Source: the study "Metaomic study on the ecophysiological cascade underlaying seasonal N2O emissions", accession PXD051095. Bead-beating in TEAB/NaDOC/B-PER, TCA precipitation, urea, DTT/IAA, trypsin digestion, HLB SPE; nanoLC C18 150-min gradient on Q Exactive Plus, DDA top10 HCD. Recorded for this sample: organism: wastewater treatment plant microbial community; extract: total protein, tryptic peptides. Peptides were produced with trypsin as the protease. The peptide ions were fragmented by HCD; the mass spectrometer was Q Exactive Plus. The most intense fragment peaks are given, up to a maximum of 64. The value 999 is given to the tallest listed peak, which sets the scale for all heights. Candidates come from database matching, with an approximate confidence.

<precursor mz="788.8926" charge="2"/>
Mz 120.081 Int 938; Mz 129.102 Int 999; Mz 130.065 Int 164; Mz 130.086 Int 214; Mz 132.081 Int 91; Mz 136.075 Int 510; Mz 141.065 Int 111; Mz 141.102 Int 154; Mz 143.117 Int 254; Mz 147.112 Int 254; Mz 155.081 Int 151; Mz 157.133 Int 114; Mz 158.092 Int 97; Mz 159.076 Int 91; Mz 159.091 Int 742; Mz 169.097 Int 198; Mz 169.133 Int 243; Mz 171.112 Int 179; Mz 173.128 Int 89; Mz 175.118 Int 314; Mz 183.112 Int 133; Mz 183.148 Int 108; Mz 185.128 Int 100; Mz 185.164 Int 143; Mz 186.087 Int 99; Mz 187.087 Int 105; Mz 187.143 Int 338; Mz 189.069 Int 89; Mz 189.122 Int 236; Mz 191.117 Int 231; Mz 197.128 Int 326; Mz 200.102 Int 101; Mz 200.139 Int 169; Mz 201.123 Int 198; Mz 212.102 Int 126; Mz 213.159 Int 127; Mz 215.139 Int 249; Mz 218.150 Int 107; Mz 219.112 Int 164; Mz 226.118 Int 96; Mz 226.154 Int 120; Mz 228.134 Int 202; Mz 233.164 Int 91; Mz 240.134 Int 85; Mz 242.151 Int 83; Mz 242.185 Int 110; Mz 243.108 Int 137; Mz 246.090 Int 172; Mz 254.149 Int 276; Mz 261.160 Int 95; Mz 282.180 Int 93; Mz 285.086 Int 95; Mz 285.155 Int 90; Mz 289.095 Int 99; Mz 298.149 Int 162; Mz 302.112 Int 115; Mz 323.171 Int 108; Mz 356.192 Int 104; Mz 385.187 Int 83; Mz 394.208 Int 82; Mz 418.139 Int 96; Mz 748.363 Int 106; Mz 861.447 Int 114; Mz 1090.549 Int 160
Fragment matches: {"y1": 147.112, "y2": 218.150, "y6": 748.363, "y7": 861.447, "y10": 1090.549, "y1-H2O": 129.102, "y1-NH3": 130.086, "y2-H2O": 200.139, "y2-NH3": 201.123}
Putative peptide: GAMGGIGTAIC[Carbamidomethyl]QELAK
Estimated probability: 0.45
Other possibilities: GAMGGLGTAIC[Carbamidomethyl]QELAK (0.45)